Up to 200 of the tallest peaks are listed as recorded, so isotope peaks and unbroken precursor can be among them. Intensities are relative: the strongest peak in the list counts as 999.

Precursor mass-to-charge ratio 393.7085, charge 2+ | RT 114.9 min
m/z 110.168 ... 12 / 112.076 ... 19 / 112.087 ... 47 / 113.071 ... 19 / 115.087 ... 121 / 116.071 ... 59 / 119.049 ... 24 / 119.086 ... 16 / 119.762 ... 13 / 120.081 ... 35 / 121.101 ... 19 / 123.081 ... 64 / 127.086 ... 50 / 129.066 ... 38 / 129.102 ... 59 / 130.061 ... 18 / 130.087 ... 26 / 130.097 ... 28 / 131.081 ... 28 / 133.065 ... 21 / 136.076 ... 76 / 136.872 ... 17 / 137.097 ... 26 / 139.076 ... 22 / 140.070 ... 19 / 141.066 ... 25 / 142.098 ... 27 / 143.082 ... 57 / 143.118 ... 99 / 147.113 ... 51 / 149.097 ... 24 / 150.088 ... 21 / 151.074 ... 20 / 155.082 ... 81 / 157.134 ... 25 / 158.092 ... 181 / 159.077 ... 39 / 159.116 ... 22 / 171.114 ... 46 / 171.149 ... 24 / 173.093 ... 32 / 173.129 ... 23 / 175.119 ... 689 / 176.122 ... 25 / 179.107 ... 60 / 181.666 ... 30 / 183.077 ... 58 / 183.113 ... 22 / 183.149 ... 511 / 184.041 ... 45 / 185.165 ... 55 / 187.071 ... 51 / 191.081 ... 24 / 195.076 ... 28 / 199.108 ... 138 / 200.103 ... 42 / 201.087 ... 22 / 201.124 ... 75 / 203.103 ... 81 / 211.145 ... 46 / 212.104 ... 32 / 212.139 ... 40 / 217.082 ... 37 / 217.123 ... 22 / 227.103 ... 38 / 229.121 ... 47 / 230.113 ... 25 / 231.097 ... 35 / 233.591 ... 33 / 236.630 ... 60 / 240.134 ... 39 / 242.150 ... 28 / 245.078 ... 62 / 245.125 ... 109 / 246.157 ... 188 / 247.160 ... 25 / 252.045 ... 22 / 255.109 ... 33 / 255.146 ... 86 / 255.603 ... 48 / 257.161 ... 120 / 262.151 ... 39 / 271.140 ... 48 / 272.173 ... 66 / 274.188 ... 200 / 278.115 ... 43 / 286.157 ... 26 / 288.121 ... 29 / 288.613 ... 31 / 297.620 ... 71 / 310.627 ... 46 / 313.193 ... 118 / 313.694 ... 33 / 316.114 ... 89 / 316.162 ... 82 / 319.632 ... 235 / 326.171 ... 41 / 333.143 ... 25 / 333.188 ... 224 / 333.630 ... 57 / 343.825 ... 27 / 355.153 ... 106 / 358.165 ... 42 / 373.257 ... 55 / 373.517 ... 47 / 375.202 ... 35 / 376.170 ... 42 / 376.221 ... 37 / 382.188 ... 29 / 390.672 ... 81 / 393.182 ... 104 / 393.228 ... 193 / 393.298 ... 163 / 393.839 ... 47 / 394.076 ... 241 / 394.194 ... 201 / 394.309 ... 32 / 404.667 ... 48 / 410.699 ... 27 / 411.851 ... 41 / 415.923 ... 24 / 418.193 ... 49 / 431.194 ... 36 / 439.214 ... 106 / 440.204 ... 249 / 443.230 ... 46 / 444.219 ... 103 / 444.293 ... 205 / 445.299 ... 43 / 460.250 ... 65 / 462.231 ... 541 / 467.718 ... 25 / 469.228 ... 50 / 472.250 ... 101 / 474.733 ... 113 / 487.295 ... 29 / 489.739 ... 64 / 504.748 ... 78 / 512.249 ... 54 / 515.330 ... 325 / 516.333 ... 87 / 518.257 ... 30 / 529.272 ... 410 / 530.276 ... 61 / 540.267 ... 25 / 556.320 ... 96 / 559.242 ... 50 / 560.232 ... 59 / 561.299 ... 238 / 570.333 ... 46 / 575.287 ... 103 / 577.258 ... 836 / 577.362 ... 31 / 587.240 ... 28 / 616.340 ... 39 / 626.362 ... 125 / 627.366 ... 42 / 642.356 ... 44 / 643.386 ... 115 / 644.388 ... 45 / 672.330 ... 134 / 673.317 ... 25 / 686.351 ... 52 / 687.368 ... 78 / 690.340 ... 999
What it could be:
1. GSIGPEAR	99%
Modified residues: none
Molecular formula: C32H55N11O12
Mass error: -0.9 ppm
Species: Mycobacterium tuberculosis
Order not shown by the fragments: G1-S2
Fragment annotation: 112.087 [imm(R-NH3)] | 158.092 [y1-NH3] | 175.119 [y1] | 176.122 [y1 M+1] | 236.630 [y4²⁺] | 240.134 [b3-H2O] | 246.157 [y2] | 247.160 [y2 M+1] | 375.202 [y3] | 472.250 [y4] | 512.249 [y5-NH3] | 529.272 [y5] | 530.276 [y5 M+1] | 642.356 [y6]

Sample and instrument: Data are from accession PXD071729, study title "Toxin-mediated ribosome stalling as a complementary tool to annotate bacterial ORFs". Taxonomy: Mycobacterium tuberculosis H37Rv. Protein digestion was performed with trypsin. Source instrument: Orbitrap Eclipse.